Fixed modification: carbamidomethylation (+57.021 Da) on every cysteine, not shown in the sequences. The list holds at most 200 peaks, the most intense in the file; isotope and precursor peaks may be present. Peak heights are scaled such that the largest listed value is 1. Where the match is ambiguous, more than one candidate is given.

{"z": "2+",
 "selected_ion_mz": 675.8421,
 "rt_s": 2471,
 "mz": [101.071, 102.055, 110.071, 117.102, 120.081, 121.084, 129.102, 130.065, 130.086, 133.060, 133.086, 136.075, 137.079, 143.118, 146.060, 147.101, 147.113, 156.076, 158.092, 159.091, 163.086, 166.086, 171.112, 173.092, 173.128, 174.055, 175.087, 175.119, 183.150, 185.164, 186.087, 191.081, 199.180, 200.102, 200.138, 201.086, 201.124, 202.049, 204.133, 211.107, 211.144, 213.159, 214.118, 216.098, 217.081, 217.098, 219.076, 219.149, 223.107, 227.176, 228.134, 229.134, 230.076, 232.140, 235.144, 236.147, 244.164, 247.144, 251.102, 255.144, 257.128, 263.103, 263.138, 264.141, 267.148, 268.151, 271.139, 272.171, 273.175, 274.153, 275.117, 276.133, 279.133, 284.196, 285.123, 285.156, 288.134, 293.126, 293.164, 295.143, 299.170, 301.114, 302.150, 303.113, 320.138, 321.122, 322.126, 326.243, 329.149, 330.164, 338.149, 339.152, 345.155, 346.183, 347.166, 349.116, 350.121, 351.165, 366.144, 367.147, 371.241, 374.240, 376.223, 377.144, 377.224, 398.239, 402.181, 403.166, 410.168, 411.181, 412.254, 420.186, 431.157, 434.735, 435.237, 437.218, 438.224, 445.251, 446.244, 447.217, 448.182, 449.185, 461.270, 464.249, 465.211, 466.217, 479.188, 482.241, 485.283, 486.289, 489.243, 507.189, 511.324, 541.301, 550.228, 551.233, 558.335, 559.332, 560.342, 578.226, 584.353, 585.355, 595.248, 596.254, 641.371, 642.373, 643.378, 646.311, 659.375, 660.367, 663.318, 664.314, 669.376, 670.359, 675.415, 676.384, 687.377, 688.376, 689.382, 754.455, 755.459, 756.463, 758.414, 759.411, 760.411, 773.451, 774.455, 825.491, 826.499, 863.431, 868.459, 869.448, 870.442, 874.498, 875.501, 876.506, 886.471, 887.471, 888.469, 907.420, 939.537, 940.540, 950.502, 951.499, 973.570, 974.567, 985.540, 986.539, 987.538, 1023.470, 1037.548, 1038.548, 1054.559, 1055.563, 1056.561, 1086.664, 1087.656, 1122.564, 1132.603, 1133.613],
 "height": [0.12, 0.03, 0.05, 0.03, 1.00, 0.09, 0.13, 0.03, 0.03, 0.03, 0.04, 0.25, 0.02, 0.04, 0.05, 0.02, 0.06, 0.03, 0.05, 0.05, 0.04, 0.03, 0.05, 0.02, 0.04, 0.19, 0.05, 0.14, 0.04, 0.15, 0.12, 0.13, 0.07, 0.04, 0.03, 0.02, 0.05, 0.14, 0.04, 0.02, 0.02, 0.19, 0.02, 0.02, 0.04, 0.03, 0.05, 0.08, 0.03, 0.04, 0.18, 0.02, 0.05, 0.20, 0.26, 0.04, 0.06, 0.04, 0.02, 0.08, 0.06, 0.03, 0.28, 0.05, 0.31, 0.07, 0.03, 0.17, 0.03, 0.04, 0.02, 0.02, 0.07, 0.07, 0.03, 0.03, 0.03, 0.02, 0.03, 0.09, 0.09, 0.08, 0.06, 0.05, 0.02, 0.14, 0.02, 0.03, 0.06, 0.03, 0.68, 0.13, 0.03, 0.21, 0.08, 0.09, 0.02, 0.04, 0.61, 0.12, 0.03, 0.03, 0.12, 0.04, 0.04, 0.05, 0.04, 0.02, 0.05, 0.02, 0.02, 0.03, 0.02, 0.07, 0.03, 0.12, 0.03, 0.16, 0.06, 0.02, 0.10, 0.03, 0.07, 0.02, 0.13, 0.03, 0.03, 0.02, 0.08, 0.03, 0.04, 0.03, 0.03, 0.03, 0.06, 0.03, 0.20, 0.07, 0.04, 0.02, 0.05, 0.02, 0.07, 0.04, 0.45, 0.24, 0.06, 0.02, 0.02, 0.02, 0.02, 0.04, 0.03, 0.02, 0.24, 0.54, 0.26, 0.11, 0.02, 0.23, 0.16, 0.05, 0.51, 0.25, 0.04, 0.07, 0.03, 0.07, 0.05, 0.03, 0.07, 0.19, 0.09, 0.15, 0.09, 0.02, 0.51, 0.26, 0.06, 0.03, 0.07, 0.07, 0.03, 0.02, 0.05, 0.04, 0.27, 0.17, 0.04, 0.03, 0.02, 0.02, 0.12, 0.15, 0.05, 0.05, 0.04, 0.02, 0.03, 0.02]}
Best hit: W[+31.9898]FVQAELVNGR
Assignment confidence: fairly confident, 90%
Modifications: dioxidation on W1
Calculated mass: 1349.6728 Da
Matched intensity: 45%
Protein's organism: Arabidopsis thaliana
Order not shown by the fragments: none
Identified fragments: immonium Q 101.07, immonium E 102.06, immonium F 120.08, immonium F 13C 121.08, y1-17 158.09, immonium W 159.09, internal-AE-28 173.09, y1 175.12, internal-LV-28 185.16, a1 191.08, internal-QA 200.10, internal-VQ-28 200.14, internal-AE 201.09, internal-LV 213.16, internal-VN 214.12, internal-FV-28 219.15, internal-VQ 228.13, y2 232.14, internal-FV 247.14, internal-VNG 271.14, internal-VQA 299.17, a2 338.15, a2 13C 339.15, y3 346.18, b2 366.14, b2 13C 367.15, y8-18^2 434.74, y8-18^2 13C 435.24, a3 437.22, a3 13C 438.22, y4 445.25, b3 465.21, b3 13C 466.22, y5 558.34, b5 664.31, y6 687.38, y6 13C 688.38, y6 13C2 689.38, y7 758.41, y7 13C 759.41, y7 13C2 760.41, y8-18 868.46, y8-17 869.45, y8 886.47, y8 13C 887.47, y8 13C2 888.47, y9 985.54, y9 13C 986.54, y9 13C2 987.54, y10 1132.60, y10 13C 1133.61

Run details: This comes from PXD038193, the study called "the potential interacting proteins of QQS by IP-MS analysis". The sample material stems from Arabidopsis thaliana. Sample conditions: material: anthers; time: flower stage 12-15; genotype: QQS overexpression (35S:QQS-GFP); extract: anti-GFP immunoprecipitation. The protease here was trypsin. The spectra come from LTQ, and fragmentation was by HCD.